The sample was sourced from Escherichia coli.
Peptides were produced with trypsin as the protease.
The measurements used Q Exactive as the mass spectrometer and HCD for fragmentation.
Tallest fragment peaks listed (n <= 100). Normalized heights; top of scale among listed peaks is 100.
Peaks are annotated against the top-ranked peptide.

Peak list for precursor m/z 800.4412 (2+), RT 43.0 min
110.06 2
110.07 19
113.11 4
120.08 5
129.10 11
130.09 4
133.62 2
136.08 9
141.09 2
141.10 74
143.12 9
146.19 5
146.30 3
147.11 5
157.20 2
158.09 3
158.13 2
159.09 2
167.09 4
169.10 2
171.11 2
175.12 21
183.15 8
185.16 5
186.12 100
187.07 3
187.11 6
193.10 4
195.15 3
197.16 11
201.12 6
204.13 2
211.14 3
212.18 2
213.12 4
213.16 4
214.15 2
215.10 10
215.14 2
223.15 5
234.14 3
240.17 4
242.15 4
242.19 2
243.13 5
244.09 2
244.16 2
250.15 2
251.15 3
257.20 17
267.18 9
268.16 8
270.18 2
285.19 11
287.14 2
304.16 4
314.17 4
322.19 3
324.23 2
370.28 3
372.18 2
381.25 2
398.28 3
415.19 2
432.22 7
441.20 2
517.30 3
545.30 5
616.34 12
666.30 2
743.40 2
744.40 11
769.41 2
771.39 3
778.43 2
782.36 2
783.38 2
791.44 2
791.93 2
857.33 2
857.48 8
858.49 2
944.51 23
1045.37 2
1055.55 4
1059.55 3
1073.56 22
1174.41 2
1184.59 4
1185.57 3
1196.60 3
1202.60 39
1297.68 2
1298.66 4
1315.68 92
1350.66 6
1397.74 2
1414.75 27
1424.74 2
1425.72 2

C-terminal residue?
R, that is, arginine.

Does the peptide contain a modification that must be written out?
Yes (carbamidomethylation on the N-terminus).

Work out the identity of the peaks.
| m/z | ion |
|---|---|
| 175.12 | y1 |
| 304.16 | y2 |
| 432.22 | y3 |
| 545.30 | y4 |
| 616.34 | y5 |
| 744.40 | y6 |
| 857.48 | y7 |
| 944.51 | y8 |
| 1073.56 | y9 |
| 1202.60 | y10 |
| 1315.68 | y11 |
| 1414.75 | y12 |
| 186.12 | b1 |
| 285.19 | b2 |
| 398.28 | b3 |
| 158.09 | y1-17 |
| 287.14 | y2-17 |
| 415.19 | y3-17 |
| 1055.55 | y9-18 |
| 1184.59 | y10-18 |
| 1185.57 | y10-17 |
| 1297.68 | y11-18 |
| 1298.66 | y11-17 |
| 1397.74 | y12-17 |
| 267.18 | b2-18 |
| 268.16 | b2-17 |
| 381.25 | b3-17 |
| 158.13 | a1 |
| 257.20 | a2 |
| 370.28 | a3 |
| 791.44 | p-18^2 |
| 791.93 | p-17^2 |
| 185.16 | VI-28 internal |
| 201.12 | SL internal |
| 213.16 | VI internal |
| 214.15 | LQ-28 internal |
| 215.14 | IE-28 internal |
| 242.15 | LQ internal |
| 243.13 | IE internal |
| 372.18 | IEE internal |

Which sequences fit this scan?
(+57.02)-KVIEESLQALQER, probability 85%